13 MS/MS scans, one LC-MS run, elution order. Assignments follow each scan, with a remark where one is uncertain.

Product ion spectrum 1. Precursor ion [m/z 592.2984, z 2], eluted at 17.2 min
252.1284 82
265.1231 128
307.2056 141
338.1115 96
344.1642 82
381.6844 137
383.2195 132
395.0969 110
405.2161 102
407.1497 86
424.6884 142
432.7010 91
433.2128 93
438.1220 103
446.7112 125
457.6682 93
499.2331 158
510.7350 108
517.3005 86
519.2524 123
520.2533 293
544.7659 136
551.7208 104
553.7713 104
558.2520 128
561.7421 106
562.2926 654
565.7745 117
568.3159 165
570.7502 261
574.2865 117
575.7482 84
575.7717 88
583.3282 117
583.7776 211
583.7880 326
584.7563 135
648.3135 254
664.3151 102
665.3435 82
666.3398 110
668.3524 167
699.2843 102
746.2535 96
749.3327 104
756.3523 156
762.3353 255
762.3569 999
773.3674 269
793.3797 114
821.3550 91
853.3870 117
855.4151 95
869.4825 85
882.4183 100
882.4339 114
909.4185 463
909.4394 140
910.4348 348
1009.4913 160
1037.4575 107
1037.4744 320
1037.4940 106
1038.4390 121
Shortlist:
- ARYEQNFQK: 95%
Assignments: {"381.6844": "b6²⁺", "405.2161": "y3-NH3", "510.7350": "b8-NH3²⁺", "519.2524": "b8²⁺", "520.2533": "b4", "583.7880": "p-NH3²⁺", "648.3135": "b5", "762.3569": "b6", "793.3797": "y6", "909.4185": "b7", "1009.4913": "a8", "1037.4744": "b8"}

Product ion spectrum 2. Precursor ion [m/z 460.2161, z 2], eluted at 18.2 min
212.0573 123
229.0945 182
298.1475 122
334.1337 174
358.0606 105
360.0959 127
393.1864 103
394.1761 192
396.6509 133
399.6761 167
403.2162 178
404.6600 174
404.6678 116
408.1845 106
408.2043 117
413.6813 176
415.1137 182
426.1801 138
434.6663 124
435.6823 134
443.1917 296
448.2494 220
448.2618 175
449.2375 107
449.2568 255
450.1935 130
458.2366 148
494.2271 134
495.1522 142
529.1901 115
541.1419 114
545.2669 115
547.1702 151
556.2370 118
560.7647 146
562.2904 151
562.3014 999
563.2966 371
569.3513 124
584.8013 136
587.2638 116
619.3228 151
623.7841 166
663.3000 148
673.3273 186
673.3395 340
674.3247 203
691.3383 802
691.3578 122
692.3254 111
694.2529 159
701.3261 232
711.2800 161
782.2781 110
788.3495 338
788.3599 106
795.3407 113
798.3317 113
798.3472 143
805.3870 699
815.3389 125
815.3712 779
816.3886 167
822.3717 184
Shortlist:
- NNENGPFK: 99%
Assignments: {"229.0945": "b2", "448.2494": "y4", "529.1901": "b5", "545.2669": "y5-NH3", "562.3014": "y5", "673.3273": "y6-H2O", "674.3247": "y6-NH3", "691.3383": "y6", "788.3599": "y7-NH3", "805.3870": "y7"}

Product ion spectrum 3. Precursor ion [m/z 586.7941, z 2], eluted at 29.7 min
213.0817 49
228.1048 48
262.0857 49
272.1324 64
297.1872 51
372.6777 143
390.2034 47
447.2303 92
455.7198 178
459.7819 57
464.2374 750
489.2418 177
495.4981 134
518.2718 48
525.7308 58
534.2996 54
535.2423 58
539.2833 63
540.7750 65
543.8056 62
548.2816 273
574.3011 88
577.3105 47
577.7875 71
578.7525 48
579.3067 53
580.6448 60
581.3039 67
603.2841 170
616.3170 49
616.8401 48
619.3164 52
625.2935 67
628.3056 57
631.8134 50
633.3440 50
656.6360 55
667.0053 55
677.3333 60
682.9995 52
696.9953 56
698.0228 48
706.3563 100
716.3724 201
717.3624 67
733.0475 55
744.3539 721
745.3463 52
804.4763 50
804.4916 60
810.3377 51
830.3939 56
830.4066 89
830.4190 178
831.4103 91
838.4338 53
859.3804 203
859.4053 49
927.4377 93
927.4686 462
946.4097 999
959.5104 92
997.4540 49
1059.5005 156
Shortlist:
- ILSDPEDEVR: 90%
Assignments: {"372.6777": "y6²⁺", "577.7875": "p-H2O²⁺", "744.3539": "y6", "859.3804": "y7", "946.4097": "y8", "1059.5005": "y9"}

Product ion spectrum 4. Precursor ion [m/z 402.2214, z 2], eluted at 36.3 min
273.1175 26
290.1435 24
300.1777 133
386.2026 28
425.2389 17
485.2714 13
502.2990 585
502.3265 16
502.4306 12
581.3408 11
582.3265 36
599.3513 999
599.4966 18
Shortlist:
- FGPAGINK: 85%
Assignments: {"300.1777": "y6²⁺", "485.2714": "y5-NH3", "502.2990": "y5", "582.3265": "y6-NH3", "599.3513": "y6"}

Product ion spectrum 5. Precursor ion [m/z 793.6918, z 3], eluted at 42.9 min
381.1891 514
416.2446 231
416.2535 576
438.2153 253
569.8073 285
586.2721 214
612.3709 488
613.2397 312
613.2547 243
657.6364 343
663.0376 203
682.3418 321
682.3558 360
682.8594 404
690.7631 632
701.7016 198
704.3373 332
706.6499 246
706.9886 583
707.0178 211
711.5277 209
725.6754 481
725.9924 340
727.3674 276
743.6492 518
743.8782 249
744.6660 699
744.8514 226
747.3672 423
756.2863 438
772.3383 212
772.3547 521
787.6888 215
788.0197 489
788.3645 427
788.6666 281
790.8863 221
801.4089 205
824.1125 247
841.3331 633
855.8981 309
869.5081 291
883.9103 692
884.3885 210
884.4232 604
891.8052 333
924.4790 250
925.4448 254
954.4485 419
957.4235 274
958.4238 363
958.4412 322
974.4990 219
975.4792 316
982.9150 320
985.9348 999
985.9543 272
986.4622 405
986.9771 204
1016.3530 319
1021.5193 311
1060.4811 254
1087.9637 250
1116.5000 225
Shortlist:
- FGGFGM(ox)GGC(cam)EPEHMGLSPVPATK: 90%
Assignments: {"416.2535": "y4", "612.3709": "y6", "613.2397": "b6", "682.3558": "y13²⁺", "682.8594": "y13²⁺ M+1", "706.6499": "y20³⁺", "706.9886": "y20³⁺ M+1", "744.6660": "y22³⁺", "772.3547": "p-CH4SO³⁺", "787.6888": "p-H2O³⁺", "788.0197": "p-NH3³⁺", "869.5081": "y9", "883.9103": "y17²⁺", "957.4235": "y18²⁺", "985.9348": "y19²⁺", "1016.3530": "b10", "1116.5000": "y22²⁺"}

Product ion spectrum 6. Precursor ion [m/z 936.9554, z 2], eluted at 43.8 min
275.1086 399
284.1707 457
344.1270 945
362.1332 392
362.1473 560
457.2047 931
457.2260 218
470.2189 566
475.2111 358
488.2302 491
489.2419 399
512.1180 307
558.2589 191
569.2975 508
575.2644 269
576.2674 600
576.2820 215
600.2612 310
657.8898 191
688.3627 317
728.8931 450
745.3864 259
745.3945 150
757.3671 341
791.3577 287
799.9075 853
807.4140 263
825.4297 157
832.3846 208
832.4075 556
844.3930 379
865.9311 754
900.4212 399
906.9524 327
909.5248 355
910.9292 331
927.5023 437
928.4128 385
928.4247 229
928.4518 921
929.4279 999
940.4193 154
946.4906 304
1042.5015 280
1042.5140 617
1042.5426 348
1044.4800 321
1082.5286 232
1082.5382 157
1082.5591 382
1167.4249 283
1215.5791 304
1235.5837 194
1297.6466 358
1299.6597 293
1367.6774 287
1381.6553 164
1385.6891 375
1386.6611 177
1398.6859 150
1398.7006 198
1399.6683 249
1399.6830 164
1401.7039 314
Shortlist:
- (ac)-TMSITNTHLSGISPEDK: 99%
Assignments: {"275.1086": "b2", "344.1270": "b3-H2O", "362.1332": "b3", "457.2047": "b4-H2O", "470.2189": "y4-H2O", "488.2302": "y4", "558.2589": "b5-H2O", "575.2644": "y5", "576.2674": "b5", "688.3627": "y6", "745.3864": "y7", "791.3577": "b7", "799.9075": "y15²⁺", "832.4075": "y8", "900.4212": "a8", "928.4247": "b8", "928.4518": "p-NH3²⁺", "1082.5382": "y10", "1297.6466": "y12", "1367.6774": "b13-H2O", "1381.6553": "y13-NH3", "1385.6891": "b13", "1398.6859": "y13", "1399.6830": "y13 M+1"}

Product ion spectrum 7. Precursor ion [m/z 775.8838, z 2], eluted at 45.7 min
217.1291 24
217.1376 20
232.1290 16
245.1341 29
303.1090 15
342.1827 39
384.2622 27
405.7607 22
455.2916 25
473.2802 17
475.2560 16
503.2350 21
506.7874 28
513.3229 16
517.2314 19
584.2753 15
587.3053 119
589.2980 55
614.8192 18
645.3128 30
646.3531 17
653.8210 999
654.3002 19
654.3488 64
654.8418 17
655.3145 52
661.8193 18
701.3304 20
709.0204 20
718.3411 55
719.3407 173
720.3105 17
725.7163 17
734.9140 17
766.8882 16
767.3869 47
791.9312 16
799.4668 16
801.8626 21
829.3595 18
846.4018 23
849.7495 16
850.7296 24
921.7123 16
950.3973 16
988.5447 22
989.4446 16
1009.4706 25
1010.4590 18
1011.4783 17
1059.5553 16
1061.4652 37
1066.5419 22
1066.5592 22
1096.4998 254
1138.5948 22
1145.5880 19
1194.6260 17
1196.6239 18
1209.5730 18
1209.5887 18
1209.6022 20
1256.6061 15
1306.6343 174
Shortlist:
- IMPISYQMPDEVK: 99%
Assignments: {"217.1376": "a2", "245.1341": "b2", "342.1827": "b3", "587.3053": "y5", "589.2980": "int(PISYQ)", "645.3128": "y11-NH3²⁺", "653.8210": "y11²⁺", "701.3304": "y6-NH3", "718.3411": "y6", "719.3407": "y12²⁺", "766.8882": "p-H2O²⁺", "846.4018": "y7", "1009.4706": "y8", "1096.4998": "y9", "1209.5887": "y10", "1306.6343": "y11"}

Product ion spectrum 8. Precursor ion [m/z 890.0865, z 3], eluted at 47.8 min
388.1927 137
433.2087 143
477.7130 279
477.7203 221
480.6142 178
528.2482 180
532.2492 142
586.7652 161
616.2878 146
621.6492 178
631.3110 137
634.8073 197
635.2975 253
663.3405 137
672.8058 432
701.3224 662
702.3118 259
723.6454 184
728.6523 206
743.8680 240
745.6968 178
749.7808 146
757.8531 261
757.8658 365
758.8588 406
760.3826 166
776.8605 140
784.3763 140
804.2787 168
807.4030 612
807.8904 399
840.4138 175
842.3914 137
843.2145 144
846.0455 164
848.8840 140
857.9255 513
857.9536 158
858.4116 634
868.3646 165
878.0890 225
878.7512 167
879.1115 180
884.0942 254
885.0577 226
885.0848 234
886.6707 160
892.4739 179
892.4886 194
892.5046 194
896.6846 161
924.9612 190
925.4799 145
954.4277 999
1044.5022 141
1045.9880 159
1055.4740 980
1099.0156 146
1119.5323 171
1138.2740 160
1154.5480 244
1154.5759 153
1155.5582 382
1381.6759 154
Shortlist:
- HHLNPENTGTWGGIVTPDYFAEGR: 90%
Assignments: {"477.7203": "y8²⁺", "528.2482": "y9²⁺", "635.2975": "b11-H2O²⁺", "672.8058": "b12²⁺", "701.3224": "b13²⁺", "757.8658": "b14²⁺", "784.3763": "y14²⁺", "807.4030": "b15²⁺", "842.3914": "b7", "857.9255": "b16²⁺", "884.0942": "p-H2O³⁺", "954.4277": "y8", "1055.4740": "y9", "1154.5480": "y10", "1381.6759": "y13"}

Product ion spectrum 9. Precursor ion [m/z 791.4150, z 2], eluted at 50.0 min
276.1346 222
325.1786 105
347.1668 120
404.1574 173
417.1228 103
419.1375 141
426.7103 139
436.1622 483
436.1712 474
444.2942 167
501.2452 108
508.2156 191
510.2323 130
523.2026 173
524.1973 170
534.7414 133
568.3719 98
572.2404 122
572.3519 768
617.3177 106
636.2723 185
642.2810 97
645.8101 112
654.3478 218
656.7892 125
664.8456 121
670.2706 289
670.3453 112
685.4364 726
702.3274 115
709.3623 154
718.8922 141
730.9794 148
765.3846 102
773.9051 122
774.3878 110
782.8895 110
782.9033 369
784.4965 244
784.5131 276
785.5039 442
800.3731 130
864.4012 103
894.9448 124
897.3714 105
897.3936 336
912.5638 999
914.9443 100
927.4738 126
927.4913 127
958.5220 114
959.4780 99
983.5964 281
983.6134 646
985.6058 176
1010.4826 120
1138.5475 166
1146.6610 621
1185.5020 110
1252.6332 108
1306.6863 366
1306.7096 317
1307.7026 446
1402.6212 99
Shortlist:
- FQC(cam)YAQVIQIVGR: 99%
Assignments: {"276.1346": "b2", "419.1375": "b3-NH3", "436.1622": "b3", "444.2942": "y4", "572.3519": "y5", "670.2706": "b5", "685.4364": "y6", "709.3623": "y12-NH3²⁺", "782.9033": "p-NH3²⁺", "784.4965": "y7", "897.3936": "b7", "912.5638": "y8", "983.5964": "y9", "1010.4826": "b8", "1138.5475": "b9", "1146.6610": "y10", "1306.6863": "y11"}

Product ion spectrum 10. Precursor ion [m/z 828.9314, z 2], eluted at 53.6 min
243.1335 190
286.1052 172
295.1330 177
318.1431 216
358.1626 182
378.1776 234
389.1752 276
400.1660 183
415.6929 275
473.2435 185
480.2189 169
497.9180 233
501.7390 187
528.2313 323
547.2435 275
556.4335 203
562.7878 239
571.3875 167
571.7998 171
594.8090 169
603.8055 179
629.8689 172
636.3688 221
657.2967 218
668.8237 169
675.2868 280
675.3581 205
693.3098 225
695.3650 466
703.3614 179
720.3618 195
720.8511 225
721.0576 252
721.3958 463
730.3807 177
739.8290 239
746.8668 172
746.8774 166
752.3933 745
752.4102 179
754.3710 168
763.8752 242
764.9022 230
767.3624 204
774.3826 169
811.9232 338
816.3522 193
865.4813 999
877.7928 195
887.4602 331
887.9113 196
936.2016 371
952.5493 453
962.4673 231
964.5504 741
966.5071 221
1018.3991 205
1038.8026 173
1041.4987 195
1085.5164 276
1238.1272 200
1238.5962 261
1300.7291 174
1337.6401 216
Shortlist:
- ELDSTFVLGNIGTYK: 90%
Assignments: {"243.1335": "b2", "358.1626": "b3", "528.2313": "b5-H2O", "675.2868": "b6-H2O", "693.3098": "b6", "695.3650": "y6", "752.3933": "y7", "865.4813": "y8", "887.4602": "b8-H2O", "962.4673": "b9", "964.5504": "y9"}

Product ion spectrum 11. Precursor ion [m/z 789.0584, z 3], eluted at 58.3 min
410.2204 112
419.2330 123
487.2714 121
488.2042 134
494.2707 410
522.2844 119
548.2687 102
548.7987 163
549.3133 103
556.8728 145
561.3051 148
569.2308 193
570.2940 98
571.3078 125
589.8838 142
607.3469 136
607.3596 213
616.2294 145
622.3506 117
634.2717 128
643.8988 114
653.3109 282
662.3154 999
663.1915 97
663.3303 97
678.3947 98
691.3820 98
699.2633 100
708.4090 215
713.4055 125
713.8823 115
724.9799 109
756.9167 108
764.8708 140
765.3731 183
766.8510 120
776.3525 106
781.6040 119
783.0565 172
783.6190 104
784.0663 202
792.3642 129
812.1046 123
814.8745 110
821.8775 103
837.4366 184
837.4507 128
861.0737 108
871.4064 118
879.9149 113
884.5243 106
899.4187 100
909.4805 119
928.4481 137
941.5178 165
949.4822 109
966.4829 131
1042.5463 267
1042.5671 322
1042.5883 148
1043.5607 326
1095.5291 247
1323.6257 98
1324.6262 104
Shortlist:
- VYLSHIDITPMEEETLATFR: 90%
Assignments: {"410.2204": "y7-H2O²⁺", "419.2330": "y7²⁺", "494.2707": "y4", "548.2687": "y9²⁺", "561.3051": "b10-H2O²⁺", "607.3596": "y5", "616.2294": "int(PMEEE)", "653.3109": "y11-H2O²⁺", "662.3154": "y11²⁺", "691.3820": "y6-NH3", "708.4090": "y6", "713.4055": "b6", "764.8708": "b13²⁺", "765.3731": "b13²⁺ M+1", "783.0565": "p-H2O³⁺", "837.4507": "y7", "879.9149": "b15²⁺", "941.5178": "b8", "966.4829": "y8", "1042.5671": "b9", "1095.5291": "y9", "1323.6257": "y11", "1324.6262": "y11 M+1"}

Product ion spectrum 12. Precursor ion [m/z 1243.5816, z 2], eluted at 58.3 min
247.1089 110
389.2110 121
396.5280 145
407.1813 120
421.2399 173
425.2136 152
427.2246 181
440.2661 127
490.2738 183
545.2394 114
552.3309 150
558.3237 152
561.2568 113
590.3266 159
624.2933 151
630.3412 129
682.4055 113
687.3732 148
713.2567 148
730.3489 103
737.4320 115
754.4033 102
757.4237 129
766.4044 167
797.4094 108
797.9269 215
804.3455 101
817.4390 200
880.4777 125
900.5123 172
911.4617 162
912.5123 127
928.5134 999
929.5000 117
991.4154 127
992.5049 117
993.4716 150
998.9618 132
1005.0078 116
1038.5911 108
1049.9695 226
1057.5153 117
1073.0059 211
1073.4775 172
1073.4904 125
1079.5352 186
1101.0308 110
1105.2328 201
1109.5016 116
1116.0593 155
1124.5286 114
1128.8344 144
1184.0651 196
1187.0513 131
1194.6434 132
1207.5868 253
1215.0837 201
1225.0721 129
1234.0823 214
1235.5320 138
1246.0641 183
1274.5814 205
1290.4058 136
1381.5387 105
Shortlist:
- IQFTPDLLPSDC(cam)TGSMVFDQSK: 60%
Assignments: {"389.2110": "b3", "490.2738": "b4", "624.2933": "y5", "797.4094": "b7-H2O", "928.5134": "b8", "998.9618": "y18²⁺", "1187.0513": "y21²⁺"}

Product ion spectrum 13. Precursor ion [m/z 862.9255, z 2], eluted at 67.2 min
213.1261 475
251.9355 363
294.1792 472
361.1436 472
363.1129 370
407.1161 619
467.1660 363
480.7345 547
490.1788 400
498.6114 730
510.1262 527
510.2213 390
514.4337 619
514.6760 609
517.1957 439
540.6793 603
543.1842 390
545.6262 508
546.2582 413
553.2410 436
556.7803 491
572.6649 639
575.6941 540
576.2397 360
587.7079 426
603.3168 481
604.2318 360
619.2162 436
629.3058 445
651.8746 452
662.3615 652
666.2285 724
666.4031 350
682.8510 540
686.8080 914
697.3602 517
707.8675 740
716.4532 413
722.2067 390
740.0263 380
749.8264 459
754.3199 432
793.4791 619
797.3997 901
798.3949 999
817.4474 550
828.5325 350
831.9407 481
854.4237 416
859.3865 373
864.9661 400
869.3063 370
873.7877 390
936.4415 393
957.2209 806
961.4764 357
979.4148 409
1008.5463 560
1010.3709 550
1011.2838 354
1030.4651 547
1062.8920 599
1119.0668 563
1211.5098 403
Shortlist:
- MPC(cam)TEDYLSLILNR: 90%
Assignments: {"490.1788": "b4", "619.2162": "b5", "797.3997": "y13²⁺", "828.5325": "y7", "854.4237": "p-NH3²⁺"}

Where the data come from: Biological source: Candidatus Lokiarchaeum ossiferum. The study asks which proteins interact with the archaeal actin homologue (Lokiactin) in the Asgard archaeon Candidatus Lokiarchaeum ossiferum, as part of work on actin-dependent protrusion dynamics and crawling motility. Formaldehyde-crosslinked enrichment cultures were lysed, and Lokiactin complexes were immunoprecipitated with an anti-Lokiactin antibody, with IgG beads as the negative control, in replicate pull-downs. The sample: material: formaldehyde-crosslinked cell lysate; treatment: IgG beads (control); extract: immunoprecipitation, on-bead digest. Proteolysis: trypsin. MS/MS acquired on timsTOF HT.